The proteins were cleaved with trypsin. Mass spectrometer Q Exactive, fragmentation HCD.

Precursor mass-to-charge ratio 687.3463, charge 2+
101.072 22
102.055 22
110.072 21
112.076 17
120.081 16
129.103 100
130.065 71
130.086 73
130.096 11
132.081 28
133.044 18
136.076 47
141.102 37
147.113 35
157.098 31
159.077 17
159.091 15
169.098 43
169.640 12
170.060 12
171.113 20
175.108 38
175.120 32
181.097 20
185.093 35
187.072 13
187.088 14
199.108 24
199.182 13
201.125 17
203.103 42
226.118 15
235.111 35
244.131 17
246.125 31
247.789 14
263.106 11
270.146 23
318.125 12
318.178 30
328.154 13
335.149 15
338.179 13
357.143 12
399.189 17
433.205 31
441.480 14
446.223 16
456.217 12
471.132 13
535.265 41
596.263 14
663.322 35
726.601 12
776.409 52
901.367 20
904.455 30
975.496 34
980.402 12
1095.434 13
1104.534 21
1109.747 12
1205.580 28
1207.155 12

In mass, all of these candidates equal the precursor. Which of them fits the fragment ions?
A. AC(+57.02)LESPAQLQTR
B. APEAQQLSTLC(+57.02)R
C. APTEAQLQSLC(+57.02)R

It's C: APTEAQLQSLC(+57.02)R. The counts of b and y ions that match are 1 for A, 4 for B and 12 for C.

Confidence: 0.99
Fragment matches:
mz,ion
776.409,y6
169.098,b2
535.265,y4
141.102,a2
663.322,y5
975.496,y8
175.120,y1
904.455,y7
1205.580,y10
270.146,b3
102.055,E immonium
101.072,Q immonium
1104.534,y9
133.044,C(cam) immonium
399.189,b4
335.149,y2
318.125,y2-NH3